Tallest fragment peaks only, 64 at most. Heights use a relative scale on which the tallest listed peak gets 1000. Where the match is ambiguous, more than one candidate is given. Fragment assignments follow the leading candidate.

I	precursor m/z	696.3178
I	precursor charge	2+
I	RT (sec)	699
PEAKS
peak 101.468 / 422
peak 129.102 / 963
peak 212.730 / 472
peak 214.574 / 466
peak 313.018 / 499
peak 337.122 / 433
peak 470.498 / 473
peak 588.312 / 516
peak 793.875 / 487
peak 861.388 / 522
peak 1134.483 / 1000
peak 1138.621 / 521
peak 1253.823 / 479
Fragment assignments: [(861.388, "y7"), (1134.483, "y10 +SGE"), (129.102, "a2")]
Candidate peptides:
1. GVTSGEDAELEER	tentative, 60%
Observed mass: 1390.621 Da

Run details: The sample is from Eubacterium maltosivorans. Conditions of this sample: material: cells; medium: basal medium with 2.5 g/L peptone and 2.5 g/L yeast extract; time: late exponential phase. The digesting enzyme was trypsin. Run on Orbitrap Exploris 480, fragmented with HCD.